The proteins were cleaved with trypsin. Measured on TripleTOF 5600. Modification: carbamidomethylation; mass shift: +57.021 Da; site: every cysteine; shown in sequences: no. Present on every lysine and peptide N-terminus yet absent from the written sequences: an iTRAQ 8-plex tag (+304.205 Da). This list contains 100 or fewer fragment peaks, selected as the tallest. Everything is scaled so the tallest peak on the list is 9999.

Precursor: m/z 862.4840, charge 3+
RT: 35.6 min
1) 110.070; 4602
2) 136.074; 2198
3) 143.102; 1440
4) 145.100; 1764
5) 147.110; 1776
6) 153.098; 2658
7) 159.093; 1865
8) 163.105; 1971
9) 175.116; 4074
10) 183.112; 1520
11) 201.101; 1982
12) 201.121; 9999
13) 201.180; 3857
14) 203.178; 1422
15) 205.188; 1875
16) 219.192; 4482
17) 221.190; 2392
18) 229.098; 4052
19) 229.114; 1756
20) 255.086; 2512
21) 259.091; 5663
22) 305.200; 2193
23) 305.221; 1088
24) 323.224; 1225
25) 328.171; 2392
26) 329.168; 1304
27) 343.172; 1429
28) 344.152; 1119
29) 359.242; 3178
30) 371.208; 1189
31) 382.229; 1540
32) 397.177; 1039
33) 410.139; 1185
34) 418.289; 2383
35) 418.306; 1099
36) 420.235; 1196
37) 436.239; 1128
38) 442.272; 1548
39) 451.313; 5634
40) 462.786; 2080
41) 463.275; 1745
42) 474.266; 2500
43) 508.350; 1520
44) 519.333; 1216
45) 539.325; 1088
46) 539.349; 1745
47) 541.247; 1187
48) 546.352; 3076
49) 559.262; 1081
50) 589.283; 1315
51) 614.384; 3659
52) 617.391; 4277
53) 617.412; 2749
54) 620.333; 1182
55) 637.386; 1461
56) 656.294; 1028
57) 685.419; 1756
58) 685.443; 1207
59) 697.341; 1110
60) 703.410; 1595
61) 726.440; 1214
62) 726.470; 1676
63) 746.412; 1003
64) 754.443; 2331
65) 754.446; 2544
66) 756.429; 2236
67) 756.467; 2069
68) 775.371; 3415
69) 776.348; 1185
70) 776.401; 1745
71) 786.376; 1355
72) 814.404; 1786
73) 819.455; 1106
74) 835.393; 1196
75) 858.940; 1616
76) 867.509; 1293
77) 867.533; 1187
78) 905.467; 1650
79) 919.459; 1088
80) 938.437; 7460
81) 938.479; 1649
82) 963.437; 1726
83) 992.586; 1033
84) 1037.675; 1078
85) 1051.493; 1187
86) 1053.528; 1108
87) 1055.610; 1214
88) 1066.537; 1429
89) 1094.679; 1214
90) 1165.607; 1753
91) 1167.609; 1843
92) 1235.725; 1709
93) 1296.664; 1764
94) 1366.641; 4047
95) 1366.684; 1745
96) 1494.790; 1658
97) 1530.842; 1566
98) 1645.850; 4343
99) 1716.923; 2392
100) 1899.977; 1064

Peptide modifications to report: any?
No modification to report.

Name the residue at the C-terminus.
Lysine, symbol K.

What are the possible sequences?
LGAAHLGLSQYDDAIAAYK, probability 99%

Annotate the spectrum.
110.070 [imm H], 136.074 [imm Y], 418.289 [b1], 451.313 [y1], 462.786 [b7^2], 519.333 [b8^2], 546.352 [b3], 614.384 [y2], 617.391 [b4], 685.419 [y3], 754.446 [b5], 756.467 [y4], 858.940 [b14^2], 867.533 [b6], 1055.610 [y7], 1235.725 [b10-NH3], 1530.842 [b12], 1645.850 [b13]

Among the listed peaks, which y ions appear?
y1, y2, y3, y4 and y7.

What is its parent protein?
STI1 domain-containing protein (Ahy_A05g025844, A0A445D9P5), residues 76 to 94; it is shared, with other genes numbering 1.

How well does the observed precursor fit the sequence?
The deviation from the calculated m/z of 862.4776 is +7.4 ppm.